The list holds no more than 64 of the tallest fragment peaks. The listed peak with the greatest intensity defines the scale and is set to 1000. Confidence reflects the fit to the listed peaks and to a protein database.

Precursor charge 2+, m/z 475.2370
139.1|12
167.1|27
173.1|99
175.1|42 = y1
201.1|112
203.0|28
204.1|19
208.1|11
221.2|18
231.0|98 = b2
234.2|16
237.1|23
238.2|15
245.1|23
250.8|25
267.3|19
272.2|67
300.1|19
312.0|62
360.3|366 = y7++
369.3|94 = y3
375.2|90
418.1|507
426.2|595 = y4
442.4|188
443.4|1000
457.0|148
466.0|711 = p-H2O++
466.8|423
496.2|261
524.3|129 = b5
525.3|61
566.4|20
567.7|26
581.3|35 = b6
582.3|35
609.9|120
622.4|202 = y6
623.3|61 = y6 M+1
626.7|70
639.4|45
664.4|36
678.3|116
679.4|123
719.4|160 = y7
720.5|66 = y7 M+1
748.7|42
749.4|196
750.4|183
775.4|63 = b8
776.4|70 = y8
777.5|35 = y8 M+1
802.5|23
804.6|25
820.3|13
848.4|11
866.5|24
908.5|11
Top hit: [Delta:H(2)C(2)]-M[Oxidation]GPPVGGHR
Confidence in the match: probable
Modifications: an acetaldehyde adduct on the N-terminus and oxidation on M1 | Theoretical neutral mass: 948.4600 Da | Explained intensity: 38% | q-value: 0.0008 | Source protein: Heterogeneous nuclear ribonucleoprotein L (HNRNPL, P14866) | Protein positions: 345-353 | Organism: Homo sapiens | Order not fixed by the main ion series: P4-V5, G7-H8

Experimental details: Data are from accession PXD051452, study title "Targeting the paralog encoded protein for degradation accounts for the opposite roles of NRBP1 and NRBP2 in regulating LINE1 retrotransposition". The specimen is from Homo sapiens. Conditions of this sample: strain: MCF-7; material: cells; extract: immunoprecipitate, in-gel trypsin digest. Digestion of the proteins employed trypsin. The fragment scans are low resolution (about ±0.5 m/z).